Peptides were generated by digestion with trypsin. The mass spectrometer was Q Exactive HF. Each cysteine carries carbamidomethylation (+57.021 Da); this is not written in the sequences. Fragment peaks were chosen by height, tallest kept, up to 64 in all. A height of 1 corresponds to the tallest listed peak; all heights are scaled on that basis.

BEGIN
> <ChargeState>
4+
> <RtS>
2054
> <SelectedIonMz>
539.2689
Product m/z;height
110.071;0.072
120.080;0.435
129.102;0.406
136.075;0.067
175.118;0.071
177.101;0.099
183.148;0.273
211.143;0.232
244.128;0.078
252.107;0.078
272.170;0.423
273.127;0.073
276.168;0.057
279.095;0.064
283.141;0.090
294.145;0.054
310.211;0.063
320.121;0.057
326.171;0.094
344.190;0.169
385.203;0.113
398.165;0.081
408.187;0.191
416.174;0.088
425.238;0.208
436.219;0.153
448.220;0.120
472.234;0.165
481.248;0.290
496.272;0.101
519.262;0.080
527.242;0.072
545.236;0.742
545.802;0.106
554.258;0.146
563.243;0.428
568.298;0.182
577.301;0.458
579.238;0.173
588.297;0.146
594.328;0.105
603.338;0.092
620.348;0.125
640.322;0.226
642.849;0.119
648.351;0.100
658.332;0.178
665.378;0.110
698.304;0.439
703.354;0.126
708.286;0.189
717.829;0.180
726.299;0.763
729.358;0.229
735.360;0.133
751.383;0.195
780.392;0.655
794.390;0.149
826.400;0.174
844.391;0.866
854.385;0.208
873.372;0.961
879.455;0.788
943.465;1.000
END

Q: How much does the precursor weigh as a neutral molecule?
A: 2153.046 Da; that is (m/z − 1.00728) times 4.

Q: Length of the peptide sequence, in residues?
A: The peptide is 18 residues long.

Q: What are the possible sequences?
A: {"FGDKDYFKPLVDAIHNM[+15.9949]K": "99%"}

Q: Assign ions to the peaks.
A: 943.465 is y8; 873.372 is b7; 844.391 is y7; 726.299 is b6; 545.236 is b5-H2O; 780.392 is y7-CH4SO; 577.301 is y10^2; 120.080 is immonium F; 563.243 is b5; 129.102 is y1-H2O; 481.248 is y4-CH4SO; 183.148 is int. PL-CO; 211.143 is int. PL; 729.358 is y6; 425.238 is int. PLVD; 408.187 is y3; 708.286 is b6-H2O; 568.298 is y10-H2O^2; 658.332 is y5; 344.190 is y3-CH4SO; 472.234 is y8^2; 554.258 is int. KDYF; 448.220 is b4; 385.203 is y10^3; 594.328 is y5-CH4SO; 496.272 is int. PLVDA; 177.101 is a2; 416.174 is int. GDKD; 244.128 is int. DK; 252.107 is int. HN; 273.127 is y4^2; 110.071 is immonium H; 136.075 is immonium Y; 279.095 is int. DY; 310.211 is int. PLV; 320.121 is b3; 276.168 is int. FK; 294.145 is y2

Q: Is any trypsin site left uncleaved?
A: Yes: after K4 (1 in all).

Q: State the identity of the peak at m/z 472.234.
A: Ion: y8^2. m/z: 472.234. Corresponds to the last 8 residues (VDAIHNMK), charge 2+.

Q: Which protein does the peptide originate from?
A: Alpha-1,4 glucan phosphorylase (PPAR00522_LOCUS10682, A0A7S0V133, Polytomella parva), residues 793 to 810.

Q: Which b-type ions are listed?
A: b3, b4, b5, b6 and b7.